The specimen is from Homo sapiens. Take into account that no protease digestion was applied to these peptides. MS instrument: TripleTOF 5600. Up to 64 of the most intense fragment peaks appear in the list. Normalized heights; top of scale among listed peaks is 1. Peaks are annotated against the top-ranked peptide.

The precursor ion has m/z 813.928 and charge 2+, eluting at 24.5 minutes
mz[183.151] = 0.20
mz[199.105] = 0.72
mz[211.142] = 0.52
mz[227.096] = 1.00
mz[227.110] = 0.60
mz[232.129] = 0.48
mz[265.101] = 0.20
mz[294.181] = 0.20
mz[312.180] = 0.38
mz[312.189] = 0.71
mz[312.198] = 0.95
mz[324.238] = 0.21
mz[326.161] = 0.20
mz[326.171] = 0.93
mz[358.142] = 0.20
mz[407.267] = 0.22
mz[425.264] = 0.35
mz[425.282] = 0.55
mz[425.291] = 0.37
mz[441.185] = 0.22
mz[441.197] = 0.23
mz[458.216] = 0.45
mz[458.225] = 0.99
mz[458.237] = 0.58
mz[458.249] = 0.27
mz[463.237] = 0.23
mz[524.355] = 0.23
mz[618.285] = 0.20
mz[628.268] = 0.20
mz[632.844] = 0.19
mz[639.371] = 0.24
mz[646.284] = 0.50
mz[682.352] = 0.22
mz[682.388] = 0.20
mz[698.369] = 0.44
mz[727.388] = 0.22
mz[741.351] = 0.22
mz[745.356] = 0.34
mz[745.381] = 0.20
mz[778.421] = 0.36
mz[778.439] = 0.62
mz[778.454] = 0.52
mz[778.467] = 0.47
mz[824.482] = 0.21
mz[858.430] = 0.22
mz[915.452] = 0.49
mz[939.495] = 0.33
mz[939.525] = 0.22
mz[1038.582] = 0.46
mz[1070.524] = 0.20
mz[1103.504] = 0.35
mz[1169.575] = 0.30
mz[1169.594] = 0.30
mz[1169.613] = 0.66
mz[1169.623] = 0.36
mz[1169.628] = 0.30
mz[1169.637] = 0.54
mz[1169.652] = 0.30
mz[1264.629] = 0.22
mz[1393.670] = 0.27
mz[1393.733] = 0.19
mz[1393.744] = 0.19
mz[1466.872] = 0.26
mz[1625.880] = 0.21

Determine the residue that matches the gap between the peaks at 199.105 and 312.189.
Observed 113.084, residue mass 113.084, matched to leucine or isoleucine (L/I).

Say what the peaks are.
199.105 [b2] | 232.129 [y2] | 294.181 [b3-H2O] | 312.189 [b3] | 326.171 [int PEV] | 358.142 [int MPE] | 407.267 [b4-H2O] | 425.282 [b4] | 441.197 [y4-NH3] | 458.225 [y4] | 639.371 [b6] | 698.369 [b13(2+)] | 824.482 [b8] | 939.525 [b9] | 1038.582 [b10] | 1103.504 [y10] | 1169.623 [b11]

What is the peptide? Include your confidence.
TPILVDGKDVMPEVN
Confidence: secure

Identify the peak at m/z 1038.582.
m/z: 1038.582 | Ion: b10 | Description: the first 10 residues (TPILVDGKDV), charge 1+

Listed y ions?
y2, y4 and y10.